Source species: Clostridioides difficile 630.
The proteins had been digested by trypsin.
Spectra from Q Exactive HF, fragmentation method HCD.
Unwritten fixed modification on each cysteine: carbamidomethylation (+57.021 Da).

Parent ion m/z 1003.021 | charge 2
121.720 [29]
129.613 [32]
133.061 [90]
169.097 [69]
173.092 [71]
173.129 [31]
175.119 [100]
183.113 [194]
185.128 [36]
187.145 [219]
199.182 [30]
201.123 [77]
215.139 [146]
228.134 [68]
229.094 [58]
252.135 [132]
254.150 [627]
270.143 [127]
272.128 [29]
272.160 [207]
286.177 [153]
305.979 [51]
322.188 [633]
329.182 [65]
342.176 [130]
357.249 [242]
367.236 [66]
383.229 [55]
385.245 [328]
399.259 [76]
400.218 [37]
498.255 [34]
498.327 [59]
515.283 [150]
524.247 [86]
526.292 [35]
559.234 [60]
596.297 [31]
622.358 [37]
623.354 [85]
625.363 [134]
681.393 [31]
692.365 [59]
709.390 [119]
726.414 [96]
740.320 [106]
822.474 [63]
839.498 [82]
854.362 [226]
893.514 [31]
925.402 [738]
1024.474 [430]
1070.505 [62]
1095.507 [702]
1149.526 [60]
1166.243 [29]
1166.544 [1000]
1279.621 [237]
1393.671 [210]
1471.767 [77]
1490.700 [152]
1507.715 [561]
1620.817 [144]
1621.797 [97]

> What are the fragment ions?
173.092 = int(TA), 173.129 = a2, 175.119 = y1, 183.113 = b2-18, 185.128 = int(AL), 201.123 = b2, 228.134 = int(IN), 229.094 = int(NN), 254.150 = b3-18, 272.160 = b3, 286.177 = int(TAL), 322.188 = y2, 342.176 = int(INN), 357.249 = a4, 367.236 = b4-18, 385.245 = b4, 399.259 = int(TALI), 498.327 = b5, 524.247 = y4, 709.390 = b7-17, 726.414 = b7, 740.320 = y6, 822.474 = b8-17, 839.498 = b8, 854.362 = y7, 893.514 = b9-17, 925.402 = y8, 1024.474 = y9, 1095.507 = y10, 1149.526 = y11-17, 1166.544 = y11, 1279.621 = y12, 1393.671 = y13, 1490.700 = y14-17, 1507.715 = y14

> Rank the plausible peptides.
1. VTALINNLAAVANSESDFR 99%

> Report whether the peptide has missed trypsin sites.
None.

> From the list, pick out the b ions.
b2, b3, b4, b5, b7 and b8.